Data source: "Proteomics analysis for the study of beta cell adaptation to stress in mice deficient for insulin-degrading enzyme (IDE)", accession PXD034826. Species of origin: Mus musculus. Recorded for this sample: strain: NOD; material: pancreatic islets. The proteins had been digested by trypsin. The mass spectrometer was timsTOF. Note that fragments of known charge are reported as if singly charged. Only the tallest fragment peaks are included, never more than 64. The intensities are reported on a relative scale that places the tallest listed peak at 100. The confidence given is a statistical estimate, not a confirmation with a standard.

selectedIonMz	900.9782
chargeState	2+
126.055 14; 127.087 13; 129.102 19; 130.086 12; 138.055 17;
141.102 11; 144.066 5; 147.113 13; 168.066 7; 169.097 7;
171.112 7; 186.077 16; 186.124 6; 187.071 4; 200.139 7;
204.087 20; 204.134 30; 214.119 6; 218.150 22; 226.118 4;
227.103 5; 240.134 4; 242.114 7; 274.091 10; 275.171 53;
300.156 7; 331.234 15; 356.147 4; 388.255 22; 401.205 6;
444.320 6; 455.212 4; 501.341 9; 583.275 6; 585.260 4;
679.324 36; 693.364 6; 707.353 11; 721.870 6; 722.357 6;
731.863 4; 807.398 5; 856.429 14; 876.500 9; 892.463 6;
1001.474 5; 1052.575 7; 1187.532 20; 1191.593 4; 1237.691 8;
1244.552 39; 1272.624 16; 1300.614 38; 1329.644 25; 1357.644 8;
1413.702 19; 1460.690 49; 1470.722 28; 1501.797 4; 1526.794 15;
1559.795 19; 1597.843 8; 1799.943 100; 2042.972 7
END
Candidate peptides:
1. LGETYK[Carbamidomethyl]DHENIIIAK | 0.55
2. LGETYKDH[Carbamidomethyl]ENIIIAK | 0.20
3. something unlisted | 0.25
Measured neutral mass: 1799.942 Da
Assigned peaks under the best match:
* 147.113 = y1
* 218.150 = y2
* 331.234 = y3
* 444.320 = y4
* 1052.575 = y9
* 1237.691 = y10
* 1501.797 = y12
* 171.112 = b2
* 300.156 = b3
* 401.205 = b4
* 1001.474 = b8
* 1244.552 = b10
* 1357.644 = b11
* 679.324 = b11++
* 1470.722 = b12
* 129.102 = y1-H2O
* 130.086 = y1-NH3
* 200.139 = y2-H2O
* 1329.644 = a11
* 892.463 = parent-NH3++